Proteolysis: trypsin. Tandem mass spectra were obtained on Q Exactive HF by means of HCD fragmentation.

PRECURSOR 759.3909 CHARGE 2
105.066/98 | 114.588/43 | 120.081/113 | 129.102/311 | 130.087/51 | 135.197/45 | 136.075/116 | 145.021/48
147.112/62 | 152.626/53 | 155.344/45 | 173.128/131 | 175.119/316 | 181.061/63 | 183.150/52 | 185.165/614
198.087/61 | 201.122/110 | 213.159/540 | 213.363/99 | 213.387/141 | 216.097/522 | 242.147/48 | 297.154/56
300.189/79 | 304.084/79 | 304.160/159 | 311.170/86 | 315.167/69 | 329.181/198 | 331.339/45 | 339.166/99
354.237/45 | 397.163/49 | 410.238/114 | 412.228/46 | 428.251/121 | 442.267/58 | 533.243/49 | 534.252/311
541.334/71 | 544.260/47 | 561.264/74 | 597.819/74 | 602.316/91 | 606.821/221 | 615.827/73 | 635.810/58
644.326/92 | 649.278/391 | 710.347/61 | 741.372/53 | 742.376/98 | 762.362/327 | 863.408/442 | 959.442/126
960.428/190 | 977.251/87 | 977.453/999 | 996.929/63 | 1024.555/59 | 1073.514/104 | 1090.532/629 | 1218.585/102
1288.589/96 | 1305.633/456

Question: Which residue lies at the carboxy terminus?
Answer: Arginine, R.

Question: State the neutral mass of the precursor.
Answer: 1516.767 Da. Working: subtract the proton mass 1.00728 from the m/z, then multiply by 2.

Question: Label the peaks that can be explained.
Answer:
| m/z | ion |
|---|---|
| 175.119 | y1 +R |
| 304.160 | y2 +E |
| 534.252 | y4 +TE |
| 649.278 | y5 +D |
| 762.362 | y6 +I |
| 863.408 | y7 +T |
| 977.453 | y8 +N |
| 1090.532 | y9 +L |
| 1218.585 | y10 +Q |
| 1305.633 | y11 +S |
| 213.159 | b2 +VL |
| 300.189 | b3 +S |
| 428.251 | b4 +Q |
| 541.334 | b5 +L |
| 959.442 | y8-H2O |
| 960.428 | y8-NH3 |
| 1073.514 | y9-NH3 |
| 1288.589 | y11-NH3 |
| 410.238 | b4-H2O |
| 185.165 | a2 |
| 173.128 | internal LS-CO |
| 198.087 | internal SQ-H2O |
| 201.122 | internal LS |
| 216.097 | internal SQ |
| 242.147 | internal QL |
| 311.170 | internal LSQ-H2O |
| 329.181 | internal LSQ |
| 442.267 | internal LSQL |

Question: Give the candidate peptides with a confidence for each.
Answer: VLSQLNTIDTEER (confident)

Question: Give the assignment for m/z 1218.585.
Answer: That peak, m/z 1218.585, is y10: the last 10 residues (QLNTIDTEER), charge 1+.

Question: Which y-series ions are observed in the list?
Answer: y1, y2, y4, y5, y6, y7, y8, y9, y10 and y11.

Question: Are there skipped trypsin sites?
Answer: Zero missed sites.